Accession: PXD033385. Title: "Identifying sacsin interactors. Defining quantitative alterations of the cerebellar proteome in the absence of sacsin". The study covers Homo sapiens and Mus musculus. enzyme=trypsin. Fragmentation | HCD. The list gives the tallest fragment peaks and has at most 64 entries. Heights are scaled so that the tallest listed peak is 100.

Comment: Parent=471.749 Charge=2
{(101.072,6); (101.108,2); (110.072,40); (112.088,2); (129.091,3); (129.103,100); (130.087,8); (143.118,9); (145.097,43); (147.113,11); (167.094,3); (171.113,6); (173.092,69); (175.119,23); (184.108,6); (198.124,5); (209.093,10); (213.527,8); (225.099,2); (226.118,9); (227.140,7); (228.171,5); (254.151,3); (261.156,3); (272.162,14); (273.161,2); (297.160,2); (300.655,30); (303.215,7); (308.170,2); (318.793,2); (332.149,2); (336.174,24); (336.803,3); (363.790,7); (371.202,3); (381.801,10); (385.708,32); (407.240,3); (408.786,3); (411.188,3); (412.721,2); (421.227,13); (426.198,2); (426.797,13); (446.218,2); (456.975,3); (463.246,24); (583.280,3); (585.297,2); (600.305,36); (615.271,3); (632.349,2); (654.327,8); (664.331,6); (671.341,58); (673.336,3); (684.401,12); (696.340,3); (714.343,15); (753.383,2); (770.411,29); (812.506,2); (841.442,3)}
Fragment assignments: [(175.119, "y1"), (303.215, "y2"), (463.246, "y3"), (600.305, "y4"), (300.655, "y4++"), (671.341, "y5"), (336.174, "y5++"), (770.411, "y6"), (385.708, "y6++"), (841.442, "y7"), (421.227, "y7++"), (173.092, "b2"), (272.162, "b3"), (446.218, "y3-NH3"), (583.280, "y4-NH3"), (753.383, "y6-NH3"), (254.151, "b3-H2O"), (145.097, "a2"), (143.118, "AV-CO internal"), (171.113, "AV internal"), (308.170, "VAH internal"), (101.108, "K immonium"), (110.072, "H immonium"), (112.088, "R-NH3 immonium")]
Candidate: TAVAHC(cam)KR (high)
PTMs: carbamidomethylation on C6
Formula: C38H67N15O11S
Explained intensity: 61%
Cleavages seen: 7 of 7
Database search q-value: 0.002
Precursor neutral mass: 941.483 Da
Peptide ends: one end was not made by the enzyme